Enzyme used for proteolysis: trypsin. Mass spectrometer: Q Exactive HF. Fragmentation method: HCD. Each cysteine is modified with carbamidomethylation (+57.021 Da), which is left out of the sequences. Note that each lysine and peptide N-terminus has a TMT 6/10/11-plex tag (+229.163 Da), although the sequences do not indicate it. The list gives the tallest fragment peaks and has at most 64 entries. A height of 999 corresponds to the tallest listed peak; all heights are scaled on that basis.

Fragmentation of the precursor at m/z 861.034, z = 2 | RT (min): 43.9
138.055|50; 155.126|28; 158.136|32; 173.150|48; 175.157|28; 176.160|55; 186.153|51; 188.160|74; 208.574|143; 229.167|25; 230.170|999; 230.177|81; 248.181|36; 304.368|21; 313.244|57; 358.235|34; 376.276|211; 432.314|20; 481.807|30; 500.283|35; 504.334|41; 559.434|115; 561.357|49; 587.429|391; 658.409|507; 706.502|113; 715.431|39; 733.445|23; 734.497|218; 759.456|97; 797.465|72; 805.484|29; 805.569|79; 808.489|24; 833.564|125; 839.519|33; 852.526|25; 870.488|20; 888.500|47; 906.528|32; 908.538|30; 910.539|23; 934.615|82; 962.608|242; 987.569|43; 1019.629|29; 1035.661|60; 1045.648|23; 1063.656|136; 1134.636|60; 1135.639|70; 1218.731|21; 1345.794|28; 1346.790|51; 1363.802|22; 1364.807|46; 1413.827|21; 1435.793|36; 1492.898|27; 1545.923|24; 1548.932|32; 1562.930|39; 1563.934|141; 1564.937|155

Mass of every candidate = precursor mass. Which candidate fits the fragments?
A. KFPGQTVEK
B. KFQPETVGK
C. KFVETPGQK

The answer is C.

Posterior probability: 0.99
Peak assignments:
mz,ion
230.170,whole tag
658.409,y4
587.429,b1
962.608,b4
734.497,b2
376.276,y1
1063.656,b5
833.564,b3
559.434,a1
706.502,a2
759.456,y5
934.615,a4
805.569,a3
1135.639,y8 isotope
1035.661,a5
1134.636,y8
561.357,y3
888.500,y6
987.569,y7
504.334,y2
481.807,b4²⁺
1345.794,b8
852.526,prec-NH3²⁺
1045.648,b5-H2O
870.488,y6-H2O